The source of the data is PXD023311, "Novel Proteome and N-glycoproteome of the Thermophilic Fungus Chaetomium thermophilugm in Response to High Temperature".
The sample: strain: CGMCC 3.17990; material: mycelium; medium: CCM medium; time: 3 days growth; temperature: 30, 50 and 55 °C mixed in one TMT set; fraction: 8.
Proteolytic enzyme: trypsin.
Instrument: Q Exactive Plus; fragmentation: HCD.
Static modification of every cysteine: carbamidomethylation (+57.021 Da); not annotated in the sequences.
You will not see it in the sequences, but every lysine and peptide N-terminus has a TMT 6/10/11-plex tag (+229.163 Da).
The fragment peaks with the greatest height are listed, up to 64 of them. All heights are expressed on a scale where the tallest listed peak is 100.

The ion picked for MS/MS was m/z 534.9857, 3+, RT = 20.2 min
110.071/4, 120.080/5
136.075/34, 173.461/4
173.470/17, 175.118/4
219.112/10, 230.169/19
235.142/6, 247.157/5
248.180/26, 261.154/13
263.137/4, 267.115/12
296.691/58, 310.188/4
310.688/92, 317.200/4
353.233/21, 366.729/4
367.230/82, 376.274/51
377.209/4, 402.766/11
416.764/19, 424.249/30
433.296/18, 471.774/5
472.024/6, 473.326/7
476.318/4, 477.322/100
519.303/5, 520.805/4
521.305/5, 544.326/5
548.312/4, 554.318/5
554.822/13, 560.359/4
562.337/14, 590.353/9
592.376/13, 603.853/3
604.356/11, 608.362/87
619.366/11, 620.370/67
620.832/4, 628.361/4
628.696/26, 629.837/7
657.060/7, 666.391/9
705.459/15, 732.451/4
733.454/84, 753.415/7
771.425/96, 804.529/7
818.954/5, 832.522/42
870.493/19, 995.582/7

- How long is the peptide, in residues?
  The peptide has 10 residues.

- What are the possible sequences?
  HGPVLVYMTK (prob. 0.99)

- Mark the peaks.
  477.322 y2, 771.425 y4, 310.688 b4++, 608.362 y3, 733.454 b5, 367.230 b1, 620.370 b4, 376.274 y1, 832.522 b6, 136.075 imm(Y), 424.249 b2, 416.764 b6++, 230.169 tag ion, 870.493 y5, 705.459 a5, 592.376 a4, 261.154 b3++, 590.353 y8++, 804.529 a6, 995.582 b7, 753.415 y4-H2O, 235.142 internal VY-CO, 521.305 b3, 377.209 y4-H2O++, 263.137 internal VY, 110.071 imm(H)

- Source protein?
  lytic cellulose monooxygenase (C4-dehydrogenating) (CTHT_0022130, G0S408, Chaetomium thermophilum), residues 99 to 108.

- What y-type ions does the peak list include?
  y1, y2, y3, y4, y5 and y8.

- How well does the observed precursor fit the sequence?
  The calculated value is m/z 534.9862, and the resulting error is -1.0 ppm.

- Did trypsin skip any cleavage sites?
  None were missed.